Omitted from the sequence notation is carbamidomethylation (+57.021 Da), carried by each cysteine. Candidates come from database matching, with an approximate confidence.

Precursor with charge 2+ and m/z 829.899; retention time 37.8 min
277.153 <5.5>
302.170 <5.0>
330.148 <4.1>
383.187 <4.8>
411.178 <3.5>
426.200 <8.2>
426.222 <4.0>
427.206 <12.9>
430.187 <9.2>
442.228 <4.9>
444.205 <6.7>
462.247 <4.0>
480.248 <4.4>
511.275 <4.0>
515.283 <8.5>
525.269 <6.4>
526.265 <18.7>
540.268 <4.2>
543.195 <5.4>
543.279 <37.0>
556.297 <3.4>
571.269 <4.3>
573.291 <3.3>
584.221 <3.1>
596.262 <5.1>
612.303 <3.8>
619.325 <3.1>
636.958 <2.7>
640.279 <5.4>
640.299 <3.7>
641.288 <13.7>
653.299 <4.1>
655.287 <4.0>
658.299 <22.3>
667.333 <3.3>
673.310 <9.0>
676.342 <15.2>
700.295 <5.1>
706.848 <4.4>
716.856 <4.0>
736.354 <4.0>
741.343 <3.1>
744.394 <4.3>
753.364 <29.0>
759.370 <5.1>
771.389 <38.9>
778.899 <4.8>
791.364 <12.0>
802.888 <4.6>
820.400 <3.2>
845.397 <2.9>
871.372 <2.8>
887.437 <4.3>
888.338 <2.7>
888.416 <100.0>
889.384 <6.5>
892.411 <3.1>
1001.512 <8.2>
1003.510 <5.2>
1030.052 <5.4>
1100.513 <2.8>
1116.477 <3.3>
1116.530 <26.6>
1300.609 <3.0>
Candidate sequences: {"EVTNVDLPN[Deamidated]GGTTNAR": "good, 90%"}
PTMs: deamidation on N9 | Molecular formula: C67H111N21O28 | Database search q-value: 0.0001 | Source protein: Protein involved in gliding motility SprA (SAMN05444388_101261, A0A1M5G5I4) | Organism: Flavobacterium johnsoniae | Neutral mass: 1657.783 Da | Order taken from the database: E1-N4, G11-R16
Explained peaks: 888.416 y9+; 771.389 b7+; 543.279 b5+; 753.364 b7-H2O+; 1116.530 y11+; 658.299 b6+; 676.342 y7+; 641.288 b6-NH3+; 791.364 y8+; 515.283 a5+; 426.200 b4-H2O+; 1001.512 y10+; 444.205 b4+; 525.269 b5-H2O+; 302.170 a3+; 442.228 internal NVDL; 706.848 y14-H2O++; 640.299 b6-H2O+; 619.325 y6+

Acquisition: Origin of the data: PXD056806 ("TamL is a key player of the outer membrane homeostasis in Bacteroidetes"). The sample under study is from Flavobacterium johnsoniae. Peptides were produced with trypsin as the protease. MS used: timsTOF Pro.